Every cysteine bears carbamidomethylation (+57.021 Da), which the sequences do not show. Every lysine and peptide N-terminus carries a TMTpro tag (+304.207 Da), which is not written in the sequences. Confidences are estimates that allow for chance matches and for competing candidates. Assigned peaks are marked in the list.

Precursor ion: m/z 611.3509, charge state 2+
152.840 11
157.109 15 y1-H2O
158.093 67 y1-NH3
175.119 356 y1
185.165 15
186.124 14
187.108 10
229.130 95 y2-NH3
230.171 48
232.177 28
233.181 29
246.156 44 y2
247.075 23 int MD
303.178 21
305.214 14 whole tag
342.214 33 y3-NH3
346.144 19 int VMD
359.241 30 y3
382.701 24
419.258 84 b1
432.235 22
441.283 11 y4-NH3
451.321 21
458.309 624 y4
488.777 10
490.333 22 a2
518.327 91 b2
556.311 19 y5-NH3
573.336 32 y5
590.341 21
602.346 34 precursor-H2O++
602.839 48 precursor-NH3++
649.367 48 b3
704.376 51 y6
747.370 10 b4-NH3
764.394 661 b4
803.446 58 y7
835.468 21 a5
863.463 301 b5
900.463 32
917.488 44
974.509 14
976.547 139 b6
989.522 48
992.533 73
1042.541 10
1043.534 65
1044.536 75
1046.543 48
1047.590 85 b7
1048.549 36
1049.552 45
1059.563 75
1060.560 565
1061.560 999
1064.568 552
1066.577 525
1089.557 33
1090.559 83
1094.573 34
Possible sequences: {"NVMDVIAR": "99%"}
Theoretical neutral mass: 1220.6872 Da | Error: +0.1 ppm | Bonds covered: 7 of 7 | Precursor neutral mass: 1220.687 Da | Order not shown by the fragments: none

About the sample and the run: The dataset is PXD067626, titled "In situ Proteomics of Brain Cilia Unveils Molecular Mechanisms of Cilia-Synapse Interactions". Source species: Mus musculus. Conditions of this sample: extract: streptavidin-enriched biotinylated proteins; fraction: fraction 7. Enzymatic digestion was performed using trypsin. For these spectra the fragmentation method was HCD.